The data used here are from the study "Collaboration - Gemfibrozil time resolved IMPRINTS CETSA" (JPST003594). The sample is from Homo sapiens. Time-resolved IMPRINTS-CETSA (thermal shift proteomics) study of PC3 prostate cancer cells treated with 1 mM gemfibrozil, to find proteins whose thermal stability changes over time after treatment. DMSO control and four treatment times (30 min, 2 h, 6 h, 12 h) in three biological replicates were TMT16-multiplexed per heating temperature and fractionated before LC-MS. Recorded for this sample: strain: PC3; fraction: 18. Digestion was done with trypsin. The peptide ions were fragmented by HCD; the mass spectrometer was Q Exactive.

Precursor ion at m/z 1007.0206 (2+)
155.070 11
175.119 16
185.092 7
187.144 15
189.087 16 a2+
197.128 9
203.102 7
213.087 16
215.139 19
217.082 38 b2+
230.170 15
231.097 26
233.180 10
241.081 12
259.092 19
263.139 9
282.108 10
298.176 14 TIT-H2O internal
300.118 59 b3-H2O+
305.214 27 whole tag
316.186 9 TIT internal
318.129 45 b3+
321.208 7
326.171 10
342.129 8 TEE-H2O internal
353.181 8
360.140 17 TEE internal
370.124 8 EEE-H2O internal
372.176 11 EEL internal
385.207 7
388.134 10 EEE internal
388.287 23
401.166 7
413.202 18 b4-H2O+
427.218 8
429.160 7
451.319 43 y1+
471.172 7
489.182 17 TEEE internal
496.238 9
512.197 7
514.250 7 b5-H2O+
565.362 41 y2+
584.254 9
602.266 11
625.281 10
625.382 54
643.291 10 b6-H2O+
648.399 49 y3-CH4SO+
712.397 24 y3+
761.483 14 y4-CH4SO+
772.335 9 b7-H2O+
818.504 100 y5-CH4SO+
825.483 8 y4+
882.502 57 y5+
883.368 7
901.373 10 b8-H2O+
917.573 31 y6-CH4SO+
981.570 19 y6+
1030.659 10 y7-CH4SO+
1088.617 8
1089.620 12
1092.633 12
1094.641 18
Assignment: SETITEEELVGLM[+15.9949]NK[+304.2071]
Estimated probability: 99%
Runners-up: none
Modified residues: oxidation on M13 and a TMTpro tag on K15
Formula: C79[13C]7H146N18[15N]2O32S
Share of listed intensity explained: 62%
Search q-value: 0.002